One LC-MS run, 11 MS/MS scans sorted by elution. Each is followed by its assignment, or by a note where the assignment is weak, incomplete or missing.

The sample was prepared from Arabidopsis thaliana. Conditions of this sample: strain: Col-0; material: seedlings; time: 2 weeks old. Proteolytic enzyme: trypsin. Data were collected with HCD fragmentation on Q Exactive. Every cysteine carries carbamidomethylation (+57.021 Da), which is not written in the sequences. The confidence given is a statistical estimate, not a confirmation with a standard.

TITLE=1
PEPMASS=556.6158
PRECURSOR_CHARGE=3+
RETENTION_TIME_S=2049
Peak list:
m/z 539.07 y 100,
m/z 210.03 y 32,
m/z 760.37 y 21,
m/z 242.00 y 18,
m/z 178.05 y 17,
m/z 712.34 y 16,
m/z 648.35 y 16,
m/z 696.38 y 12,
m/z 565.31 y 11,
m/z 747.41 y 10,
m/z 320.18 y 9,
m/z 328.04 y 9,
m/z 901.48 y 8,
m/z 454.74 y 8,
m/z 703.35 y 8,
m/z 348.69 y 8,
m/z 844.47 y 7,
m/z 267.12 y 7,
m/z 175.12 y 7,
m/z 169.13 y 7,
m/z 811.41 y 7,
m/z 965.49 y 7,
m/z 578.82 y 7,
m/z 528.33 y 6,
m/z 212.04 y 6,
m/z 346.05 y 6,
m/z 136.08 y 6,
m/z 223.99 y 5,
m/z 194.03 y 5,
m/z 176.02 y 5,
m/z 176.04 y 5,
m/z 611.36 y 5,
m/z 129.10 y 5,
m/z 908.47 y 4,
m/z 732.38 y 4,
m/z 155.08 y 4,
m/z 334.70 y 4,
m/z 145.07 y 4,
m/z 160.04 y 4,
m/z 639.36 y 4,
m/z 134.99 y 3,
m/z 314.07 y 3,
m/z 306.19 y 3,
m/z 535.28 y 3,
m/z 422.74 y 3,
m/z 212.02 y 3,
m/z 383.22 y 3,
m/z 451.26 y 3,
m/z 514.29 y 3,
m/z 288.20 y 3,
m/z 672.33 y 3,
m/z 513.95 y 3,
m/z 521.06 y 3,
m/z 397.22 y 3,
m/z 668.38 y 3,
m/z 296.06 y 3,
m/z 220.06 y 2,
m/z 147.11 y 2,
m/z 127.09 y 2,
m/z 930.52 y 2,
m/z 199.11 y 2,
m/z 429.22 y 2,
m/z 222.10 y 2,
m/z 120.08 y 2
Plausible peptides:
  ALRGSAM(ox)GPVM(ox)NYLR, 0.99
Modified residues: oxidation on M7 and oxidation on M11
Precursor mass error: -1.7 ppm
Cleavages seen: 8 of 14
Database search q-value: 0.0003
From protein: Coilin (COIL, Q8RWK8)
Measured neutral mass: 1666.826 Da
Residues the ladder does not order: A1-M7
Fragment annotation:
136.08	imm. Y
175.12	y1
288.20	y2
422.74	y7-CH4SO++
429.22	b9++
451.26	y3
454.74	y7++
535.28	p-CH4SO+++
565.31	y4
639.36	b7-CH4SO
648.35	y5-CH4SO
696.38	b8-CH4SO
703.35	b7
712.34	y5
732.38	a8
747.41	y6-CH4SO
760.37	b8
811.41	y6
844.47	y7-CH4SO
901.48	y8-CH4SO
908.47	y7
965.49	y8

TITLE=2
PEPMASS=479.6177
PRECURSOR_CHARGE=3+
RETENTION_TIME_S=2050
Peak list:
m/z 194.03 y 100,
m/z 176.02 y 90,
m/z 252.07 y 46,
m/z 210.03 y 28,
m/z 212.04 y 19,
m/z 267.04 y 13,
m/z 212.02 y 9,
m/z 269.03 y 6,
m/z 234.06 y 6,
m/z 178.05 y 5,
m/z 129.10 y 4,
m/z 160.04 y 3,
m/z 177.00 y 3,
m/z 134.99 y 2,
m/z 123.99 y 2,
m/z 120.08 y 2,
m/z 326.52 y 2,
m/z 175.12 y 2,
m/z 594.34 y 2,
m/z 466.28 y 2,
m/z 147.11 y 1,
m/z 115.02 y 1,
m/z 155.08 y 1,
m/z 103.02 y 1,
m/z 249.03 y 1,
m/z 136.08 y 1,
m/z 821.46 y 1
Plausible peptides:
  KLQFVNLQYKR, 0.90
Modified residues: none
Precursor mass error: +0.9 ppm
Cleavages seen: 4 of 10
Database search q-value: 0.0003
Measured neutral mass: 1435.831 Da
Residues the ladder does not order: K1-V5, N6-L7, Y9-K10
Fragment annotation:
120.08	imm. F
136.08	imm. Y
175.12	y1
466.28	y3
594.34	y4
821.46	y6

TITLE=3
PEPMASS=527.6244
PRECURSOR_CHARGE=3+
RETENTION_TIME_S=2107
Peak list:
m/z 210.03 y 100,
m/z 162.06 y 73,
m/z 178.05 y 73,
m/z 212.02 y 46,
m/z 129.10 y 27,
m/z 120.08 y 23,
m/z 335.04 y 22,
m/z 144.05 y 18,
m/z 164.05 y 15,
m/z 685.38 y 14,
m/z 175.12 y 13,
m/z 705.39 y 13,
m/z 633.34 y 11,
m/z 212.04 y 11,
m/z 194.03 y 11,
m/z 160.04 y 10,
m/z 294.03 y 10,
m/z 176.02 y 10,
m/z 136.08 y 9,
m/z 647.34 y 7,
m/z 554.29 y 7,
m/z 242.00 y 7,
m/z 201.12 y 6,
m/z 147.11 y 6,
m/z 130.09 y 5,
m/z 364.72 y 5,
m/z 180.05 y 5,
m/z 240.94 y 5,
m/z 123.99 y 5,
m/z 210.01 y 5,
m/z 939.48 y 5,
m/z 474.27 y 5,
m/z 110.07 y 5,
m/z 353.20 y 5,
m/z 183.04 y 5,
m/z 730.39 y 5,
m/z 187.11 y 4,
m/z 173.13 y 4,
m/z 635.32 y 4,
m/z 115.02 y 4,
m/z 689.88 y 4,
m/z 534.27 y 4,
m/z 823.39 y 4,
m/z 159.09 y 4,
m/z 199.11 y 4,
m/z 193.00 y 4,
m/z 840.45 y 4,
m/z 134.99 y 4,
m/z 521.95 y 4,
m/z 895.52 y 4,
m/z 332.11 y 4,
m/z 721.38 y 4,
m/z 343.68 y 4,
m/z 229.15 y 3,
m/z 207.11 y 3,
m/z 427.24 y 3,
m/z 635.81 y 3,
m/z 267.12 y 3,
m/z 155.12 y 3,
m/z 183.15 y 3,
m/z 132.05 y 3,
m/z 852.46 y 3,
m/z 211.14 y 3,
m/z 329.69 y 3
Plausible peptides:
  MRQNRPIPNWIR, 0.90
Modified residues: none
Precursor mass error: -0.3 ppm
Cleavages seen: 5 of 11
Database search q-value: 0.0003
From protein: Large ribosomal subunit protein eL39y (RPL39B, Q8L8W6)
Measured neutral mass: 1579.851 Da
Residues the ladder does not order: M1-R5, P6-I7, P8-N9
Fragment annotation:
159.09	imm. W
175.12	y1
343.68	b5++
521.95	p-NH3+++
554.29	b9++
647.34	b10++
685.38	y5
895.52	y7

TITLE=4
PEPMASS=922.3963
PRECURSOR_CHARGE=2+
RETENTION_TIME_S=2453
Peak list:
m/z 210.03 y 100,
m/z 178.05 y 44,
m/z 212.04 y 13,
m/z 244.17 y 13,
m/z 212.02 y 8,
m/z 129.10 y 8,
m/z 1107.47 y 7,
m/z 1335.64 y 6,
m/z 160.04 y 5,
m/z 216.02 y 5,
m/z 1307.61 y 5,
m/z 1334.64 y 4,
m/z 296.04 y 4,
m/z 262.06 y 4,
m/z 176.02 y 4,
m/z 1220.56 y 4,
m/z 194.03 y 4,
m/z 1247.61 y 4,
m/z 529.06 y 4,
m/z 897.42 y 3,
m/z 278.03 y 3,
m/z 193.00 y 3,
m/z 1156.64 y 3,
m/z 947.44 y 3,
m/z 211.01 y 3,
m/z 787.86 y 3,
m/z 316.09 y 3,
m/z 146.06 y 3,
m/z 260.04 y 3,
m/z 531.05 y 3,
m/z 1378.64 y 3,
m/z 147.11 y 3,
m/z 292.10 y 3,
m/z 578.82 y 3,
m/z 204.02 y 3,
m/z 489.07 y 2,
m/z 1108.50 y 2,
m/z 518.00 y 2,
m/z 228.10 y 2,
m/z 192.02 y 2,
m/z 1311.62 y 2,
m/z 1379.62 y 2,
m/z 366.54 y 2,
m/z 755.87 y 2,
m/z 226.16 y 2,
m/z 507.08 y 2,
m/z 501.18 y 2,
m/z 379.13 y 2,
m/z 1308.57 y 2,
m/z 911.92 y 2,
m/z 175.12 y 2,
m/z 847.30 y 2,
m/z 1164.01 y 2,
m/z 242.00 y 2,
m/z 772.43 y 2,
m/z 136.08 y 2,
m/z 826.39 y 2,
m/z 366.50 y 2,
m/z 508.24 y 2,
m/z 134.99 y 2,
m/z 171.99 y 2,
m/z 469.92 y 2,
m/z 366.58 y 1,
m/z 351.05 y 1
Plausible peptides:
  SGM(ox)SSASLCMENTLDPK, 0.90
Modified residues: oxidation on M3
Precursor mass error: -0.9 ppm
Cleavages seen: 9 of 16
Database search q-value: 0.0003
From protein: Subtilisin-like protease SBT1.6 (SBT1.6, O49607)
Measured neutral mass: 1842.778 Da
Residues the ladder does not order: S1-M3, M10-D15
Fragment annotation:
129.10	y1-H2O
147.11	y1
226.16	y2-H2O
228.10	b3-CH4SO
244.17	y2
292.10	b3
379.13	b4
947.44	y8
1107.47	y9
1220.56	y10
1307.61	y11
1378.64	y12

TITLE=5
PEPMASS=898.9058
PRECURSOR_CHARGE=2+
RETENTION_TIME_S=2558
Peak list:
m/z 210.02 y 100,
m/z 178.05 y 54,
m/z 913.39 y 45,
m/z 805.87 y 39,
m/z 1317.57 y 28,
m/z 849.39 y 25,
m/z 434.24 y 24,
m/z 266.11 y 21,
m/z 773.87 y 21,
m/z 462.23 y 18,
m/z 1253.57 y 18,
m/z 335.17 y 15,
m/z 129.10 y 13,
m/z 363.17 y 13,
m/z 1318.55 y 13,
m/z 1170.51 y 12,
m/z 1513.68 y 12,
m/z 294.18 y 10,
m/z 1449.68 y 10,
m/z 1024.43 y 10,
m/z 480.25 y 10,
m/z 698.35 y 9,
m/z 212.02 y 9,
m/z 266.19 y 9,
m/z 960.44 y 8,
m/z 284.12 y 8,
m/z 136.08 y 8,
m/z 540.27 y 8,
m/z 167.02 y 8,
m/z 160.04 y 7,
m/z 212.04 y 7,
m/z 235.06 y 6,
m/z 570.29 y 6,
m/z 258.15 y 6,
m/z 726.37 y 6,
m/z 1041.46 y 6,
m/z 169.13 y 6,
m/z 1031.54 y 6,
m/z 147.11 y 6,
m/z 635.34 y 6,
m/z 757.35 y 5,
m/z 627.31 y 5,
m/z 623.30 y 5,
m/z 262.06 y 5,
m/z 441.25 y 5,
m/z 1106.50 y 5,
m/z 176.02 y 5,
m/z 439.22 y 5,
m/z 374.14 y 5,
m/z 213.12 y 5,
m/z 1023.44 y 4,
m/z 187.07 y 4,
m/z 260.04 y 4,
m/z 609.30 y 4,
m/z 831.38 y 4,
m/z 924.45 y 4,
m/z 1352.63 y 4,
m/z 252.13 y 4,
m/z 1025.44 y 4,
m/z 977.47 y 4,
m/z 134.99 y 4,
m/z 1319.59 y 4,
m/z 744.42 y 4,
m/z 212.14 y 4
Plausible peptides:
  EGPPVFEQPEM(ox)TYEK, 0.99
Modified residues: oxidation on M11
Precursor mass error: -0.2 ppm
Cleavages seen: 9 of 14
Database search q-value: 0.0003
Measured neutral mass: 1795.797 Da
Residues the ladder does not order: E1-G2, P4-V5, P9-M11, Y13-E14
Fragment annotation:
129.10	y1-H2O
136.08	imm. Y
147.11	y1
187.07	b2
252.13	internal-GPP
258.15	y2-H2O
266.11	b3-H2O
284.12	b3
294.18	internal-PPV
363.17	b4-H2O
374.14	internal-PEM(ox)
439.22	y3
441.25	internal-PPVF
462.23	b5-H2O
480.25	b5
540.27	y4
570.29	internal-PPVFE
609.30	b6-H2O
623.30	y5-CH4SO
627.31	b6
698.35	internal-PPVFEQ
757.35	y12++
773.87	y13-CH4SO++
805.87	y13++
849.39	y7-CH4SO
913.39	y7
1023.44	y8-H2O
1024.43	y8-NH3
1041.46	y8
1106.50	y9-CH4SO
1170.51	y9
1253.57	y10-CH4SO
1317.57	y10
1352.63	y11-CH4SO
1449.68	y12-CH4SO
1513.68	y12

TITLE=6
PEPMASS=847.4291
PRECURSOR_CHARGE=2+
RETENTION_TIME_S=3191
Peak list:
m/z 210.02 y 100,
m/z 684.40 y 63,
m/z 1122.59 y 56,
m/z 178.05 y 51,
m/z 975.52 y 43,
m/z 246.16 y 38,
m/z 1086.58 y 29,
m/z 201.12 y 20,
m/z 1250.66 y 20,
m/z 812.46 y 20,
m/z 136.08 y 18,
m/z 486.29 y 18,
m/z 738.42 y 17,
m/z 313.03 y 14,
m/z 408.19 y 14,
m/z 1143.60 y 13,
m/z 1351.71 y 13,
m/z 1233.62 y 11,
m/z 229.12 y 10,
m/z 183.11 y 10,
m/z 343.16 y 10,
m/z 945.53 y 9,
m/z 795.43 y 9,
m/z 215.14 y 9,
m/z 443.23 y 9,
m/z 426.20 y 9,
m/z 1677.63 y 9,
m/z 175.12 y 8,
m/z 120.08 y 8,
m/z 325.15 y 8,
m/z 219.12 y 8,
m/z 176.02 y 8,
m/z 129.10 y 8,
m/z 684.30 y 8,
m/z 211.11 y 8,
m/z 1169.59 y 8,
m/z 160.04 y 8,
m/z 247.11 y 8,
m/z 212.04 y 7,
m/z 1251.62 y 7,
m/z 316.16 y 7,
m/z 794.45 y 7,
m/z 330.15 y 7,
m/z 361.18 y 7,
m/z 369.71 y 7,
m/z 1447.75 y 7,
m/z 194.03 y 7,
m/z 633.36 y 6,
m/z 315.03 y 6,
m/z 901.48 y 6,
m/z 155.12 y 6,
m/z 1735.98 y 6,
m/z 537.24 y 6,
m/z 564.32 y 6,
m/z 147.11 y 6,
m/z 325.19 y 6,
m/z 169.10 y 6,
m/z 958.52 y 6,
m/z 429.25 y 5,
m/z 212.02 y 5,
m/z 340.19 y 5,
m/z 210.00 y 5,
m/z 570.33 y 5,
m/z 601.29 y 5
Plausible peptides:
  M(ox)VTLM(ox)PVQEFPIEK, 0.90
Modified residues: oxidation on M1 and oxidation on M5
Precursor mass error: -1.8 ppm
Cleavages seen: 6 of 13
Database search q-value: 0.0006
From protein: Coilin (COIL, Q8RWK8)
Measured neutral mass: 1692.844 Da
Residues the ladder does not order: M1-V2, T3-L4, P6-E9, P11-E13
Fragment annotation:
120.08	imm. F
129.10	y1-H2O
147.11	y1
183.11	b2-CH4SO
219.12	a2
247.11	b2
330.15	b3-H2O
443.23	b4-H2O
486.29	y4
633.36	y5
1086.58	y9
1233.62	y10
1447.75	y12

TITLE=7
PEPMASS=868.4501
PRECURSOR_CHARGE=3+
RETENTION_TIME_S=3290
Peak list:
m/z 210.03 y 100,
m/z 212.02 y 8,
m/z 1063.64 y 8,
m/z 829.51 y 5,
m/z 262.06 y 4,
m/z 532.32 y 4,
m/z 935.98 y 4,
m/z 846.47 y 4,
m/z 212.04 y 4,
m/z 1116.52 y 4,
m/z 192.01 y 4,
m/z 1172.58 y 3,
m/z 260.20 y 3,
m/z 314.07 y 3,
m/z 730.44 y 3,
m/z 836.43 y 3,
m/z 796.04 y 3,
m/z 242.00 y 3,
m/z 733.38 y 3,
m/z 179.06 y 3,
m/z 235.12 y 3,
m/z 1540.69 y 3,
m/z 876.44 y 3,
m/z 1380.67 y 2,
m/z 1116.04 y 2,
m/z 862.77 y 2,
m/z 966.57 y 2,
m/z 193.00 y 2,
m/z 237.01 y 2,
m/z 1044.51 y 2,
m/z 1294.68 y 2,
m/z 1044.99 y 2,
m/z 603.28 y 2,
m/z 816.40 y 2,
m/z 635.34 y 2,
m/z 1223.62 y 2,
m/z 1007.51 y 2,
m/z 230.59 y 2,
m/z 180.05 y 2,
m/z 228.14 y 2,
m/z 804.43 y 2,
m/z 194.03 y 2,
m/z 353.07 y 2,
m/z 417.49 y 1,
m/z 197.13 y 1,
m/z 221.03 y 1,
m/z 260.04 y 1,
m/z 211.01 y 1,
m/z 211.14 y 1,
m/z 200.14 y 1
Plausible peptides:
  KTEFNILSGTSMACPHVSGAAALLK, 0.90
Modified residues: only the fixed ones
Precursor mass error: +1.4 ppm
Cleavages seen: 11 of 24
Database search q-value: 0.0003
From protein: Subtilisin-like protease SBT1.6 (SBT1.6, O49607)
Measured neutral mass: 2602.328 Da
Residues the ladder does not order: K1-I6, S8-M12, S18-A20, L24-K25
Fragment annotation:
260.20	y2
532.32	y11++
603.28	b5-NH3
730.44	y8
733.38	b6
829.51	y9
846.47	b7
862.77	p-NH3+++
935.98	y19++
966.57	y10
1044.99	b20++
1063.64	y11
1116.04	b22++
1172.58	b23++
1294.68	y13
1380.67	b13
1540.69	b14

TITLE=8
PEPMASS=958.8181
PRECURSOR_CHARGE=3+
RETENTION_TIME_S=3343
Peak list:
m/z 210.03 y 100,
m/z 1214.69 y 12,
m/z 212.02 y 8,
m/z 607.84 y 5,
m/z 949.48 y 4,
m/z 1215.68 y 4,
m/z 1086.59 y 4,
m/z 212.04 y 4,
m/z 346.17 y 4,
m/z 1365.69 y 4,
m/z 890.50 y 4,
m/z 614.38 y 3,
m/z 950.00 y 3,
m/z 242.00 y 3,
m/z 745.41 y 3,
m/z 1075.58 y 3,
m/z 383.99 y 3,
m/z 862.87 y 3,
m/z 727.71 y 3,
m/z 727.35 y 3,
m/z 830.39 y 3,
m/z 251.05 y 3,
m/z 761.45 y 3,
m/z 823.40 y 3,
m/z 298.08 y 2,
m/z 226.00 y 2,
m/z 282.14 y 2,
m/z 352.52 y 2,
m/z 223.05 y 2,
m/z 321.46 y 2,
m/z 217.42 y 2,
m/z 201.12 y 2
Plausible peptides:
  ISYYDPDSKM(ox)VTLMPVQEFPIEKK, 0.35
  ISYYDPDSKMVTLM(ox)PVQEFPIEKK, 0.25
Measured neutral mass: 2873.432 Da
Fragment annotation (best match):
201.12	b2
346.17	b3-H2O
607.84	y10++
614.38	y5
761.45	y6
890.50	y7
1214.69	y10

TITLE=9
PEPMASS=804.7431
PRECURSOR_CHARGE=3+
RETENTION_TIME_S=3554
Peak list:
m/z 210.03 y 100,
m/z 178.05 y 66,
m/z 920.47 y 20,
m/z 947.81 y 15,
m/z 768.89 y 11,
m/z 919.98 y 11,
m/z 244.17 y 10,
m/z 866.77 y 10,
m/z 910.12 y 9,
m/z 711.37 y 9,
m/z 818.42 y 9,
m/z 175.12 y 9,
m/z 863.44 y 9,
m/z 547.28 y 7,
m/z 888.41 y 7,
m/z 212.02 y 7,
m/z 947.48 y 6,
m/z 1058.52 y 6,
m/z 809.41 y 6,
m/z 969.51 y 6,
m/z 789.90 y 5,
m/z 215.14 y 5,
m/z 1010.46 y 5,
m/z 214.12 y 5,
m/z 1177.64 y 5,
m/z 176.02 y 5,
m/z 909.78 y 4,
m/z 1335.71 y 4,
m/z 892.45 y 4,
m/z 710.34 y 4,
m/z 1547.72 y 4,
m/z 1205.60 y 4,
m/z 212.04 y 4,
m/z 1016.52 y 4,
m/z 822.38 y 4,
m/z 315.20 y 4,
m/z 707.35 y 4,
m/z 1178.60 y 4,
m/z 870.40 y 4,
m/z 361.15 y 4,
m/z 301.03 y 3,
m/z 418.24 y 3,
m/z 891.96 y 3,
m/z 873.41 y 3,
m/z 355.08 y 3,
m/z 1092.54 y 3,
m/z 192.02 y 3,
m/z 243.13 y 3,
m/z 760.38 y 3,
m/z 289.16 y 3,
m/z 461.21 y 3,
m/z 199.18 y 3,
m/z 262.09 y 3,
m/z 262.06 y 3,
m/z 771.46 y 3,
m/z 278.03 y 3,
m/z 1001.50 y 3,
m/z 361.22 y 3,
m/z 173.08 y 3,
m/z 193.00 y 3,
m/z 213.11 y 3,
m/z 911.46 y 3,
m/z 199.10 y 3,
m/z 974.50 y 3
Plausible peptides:
  VNNM(ox)VLFDQGTYDKLLTEAPK, 0.90
Modified residues: oxidation on M4
Precursor mass error: +1.3 ppm
Cleavages seen: 10 of 20
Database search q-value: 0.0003
Measured neutral mass: 2411.207 Da
Residues the ladder does not order: V1-N2, N3-M4, D8-Q9, G10-T11, Y12-K14, L15-E18, P20-K21
Fragment annotation:
214.12	b2
244.17	y2
315.20	y3
771.46	y7
789.90	y14++
863.44	y15++
911.46	y16-NH3++
919.98	y16++
969.51	y17++
1177.64	y10
1335.71	y12

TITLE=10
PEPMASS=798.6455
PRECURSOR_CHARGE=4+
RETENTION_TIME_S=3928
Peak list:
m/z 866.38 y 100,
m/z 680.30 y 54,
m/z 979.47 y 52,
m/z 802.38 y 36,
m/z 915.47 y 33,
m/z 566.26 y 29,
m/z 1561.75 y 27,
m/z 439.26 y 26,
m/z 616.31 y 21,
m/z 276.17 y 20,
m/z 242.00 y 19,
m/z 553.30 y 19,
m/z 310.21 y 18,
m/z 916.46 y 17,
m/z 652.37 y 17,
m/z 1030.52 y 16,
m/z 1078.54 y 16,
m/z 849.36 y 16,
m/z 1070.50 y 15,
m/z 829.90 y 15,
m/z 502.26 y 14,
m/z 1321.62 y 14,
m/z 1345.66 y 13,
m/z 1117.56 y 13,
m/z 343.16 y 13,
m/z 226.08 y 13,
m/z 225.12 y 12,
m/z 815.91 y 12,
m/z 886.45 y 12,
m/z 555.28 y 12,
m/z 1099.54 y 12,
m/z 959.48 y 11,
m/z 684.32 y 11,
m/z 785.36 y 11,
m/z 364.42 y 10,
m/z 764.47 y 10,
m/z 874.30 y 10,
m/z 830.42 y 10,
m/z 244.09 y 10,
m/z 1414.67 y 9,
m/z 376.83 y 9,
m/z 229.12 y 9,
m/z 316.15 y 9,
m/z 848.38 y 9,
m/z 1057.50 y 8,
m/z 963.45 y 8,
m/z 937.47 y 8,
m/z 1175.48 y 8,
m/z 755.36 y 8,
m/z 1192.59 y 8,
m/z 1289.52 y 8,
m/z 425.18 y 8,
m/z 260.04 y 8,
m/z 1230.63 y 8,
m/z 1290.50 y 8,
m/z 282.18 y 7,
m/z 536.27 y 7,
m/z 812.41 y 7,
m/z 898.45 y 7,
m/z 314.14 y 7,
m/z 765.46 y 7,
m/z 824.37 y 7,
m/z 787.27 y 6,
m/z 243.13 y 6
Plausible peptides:
  FKPLAGTDEASLDSEPLVENVLWNGNM(ox)TK, 0.99
Modified residues: oxidation on M27
Precursor mass error: +1.1 ppm
Cleavages seen: 16 of 28
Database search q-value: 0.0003
From protein: Coilin (COIL, Q8RWK8)
Measured neutral mass: 3190.553 Da
Residues the ladder does not order: F1-K2, P3-E9, S14-E15, G25-K29
Fragment annotation:
226.08	internal-EN-H2O
229.12	internal-LD
244.09	internal-EN
276.17	b2
282.18	internal-PLA
310.21	internal-PLV
314.14	internal-SEP
316.15	internal-SLD
343.16	internal-VEN
425.18	y7-NH3++
439.26	internal-EPLV
502.26	y5-CH4SO
553.30	internal-PLVEN
566.26	y5
652.37	internal-PLVENV
680.30	y6
802.38	y7-CH4SO
815.91	y14++
829.90	b16++
848.38	y7-H2O
849.36	y7-NH3
866.38	y7
886.45	b17++
915.47	y8-CH4SO
959.48	b9
979.47	y8
1030.52	b10
1078.54	y9
1099.54	b11-H2O
1117.56	b11
1192.59	y10
1230.63	b12
1321.62	y11
1345.66	b13
1414.67	b14-H2O
1561.75	b15

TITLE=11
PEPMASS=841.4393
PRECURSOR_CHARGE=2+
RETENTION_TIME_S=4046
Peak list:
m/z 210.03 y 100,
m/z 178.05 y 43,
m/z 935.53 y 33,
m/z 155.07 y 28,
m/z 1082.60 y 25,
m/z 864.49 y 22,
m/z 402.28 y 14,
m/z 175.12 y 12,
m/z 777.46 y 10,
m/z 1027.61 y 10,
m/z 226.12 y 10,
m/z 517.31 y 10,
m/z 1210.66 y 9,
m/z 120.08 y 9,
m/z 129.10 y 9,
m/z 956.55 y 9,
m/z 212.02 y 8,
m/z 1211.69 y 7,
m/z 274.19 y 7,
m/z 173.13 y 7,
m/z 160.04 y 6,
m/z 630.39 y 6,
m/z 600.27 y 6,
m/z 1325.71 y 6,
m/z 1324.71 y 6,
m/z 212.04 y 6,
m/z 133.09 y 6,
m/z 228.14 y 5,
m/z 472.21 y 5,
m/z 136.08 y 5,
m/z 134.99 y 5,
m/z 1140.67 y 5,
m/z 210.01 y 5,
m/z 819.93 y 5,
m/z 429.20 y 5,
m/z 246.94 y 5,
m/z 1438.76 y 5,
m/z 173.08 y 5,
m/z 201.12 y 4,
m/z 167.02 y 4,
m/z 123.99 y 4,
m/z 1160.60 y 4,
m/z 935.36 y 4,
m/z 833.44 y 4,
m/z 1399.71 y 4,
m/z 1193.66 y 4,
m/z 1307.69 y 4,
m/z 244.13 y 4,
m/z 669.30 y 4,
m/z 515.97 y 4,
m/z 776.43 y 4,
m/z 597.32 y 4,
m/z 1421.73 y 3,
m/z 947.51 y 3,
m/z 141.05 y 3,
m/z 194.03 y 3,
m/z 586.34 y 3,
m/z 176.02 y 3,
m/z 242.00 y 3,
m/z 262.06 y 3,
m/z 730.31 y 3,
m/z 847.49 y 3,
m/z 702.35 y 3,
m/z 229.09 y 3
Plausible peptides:
  KGGDAIYIGWVFNNK, 0.90
Modified residues: none
Precursor mass error: +1.0 ppm
Cleavages seen: 5 of 14
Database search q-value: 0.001
Measured neutral mass: 1680.864 Da
Residues the ladder does not order: K1-D4, I6-V11, N14-K15
Fragment annotation:
120.08	imm. F
129.10	y1-H2O
136.08	imm. Y
226.12	b3-NH3
244.13	y2-NH3
429.20	b5
702.35	b13-H2O++
1160.60	b11
1307.69	b12
1324.71	y11
1325.71	y11 isotope
1421.73	b13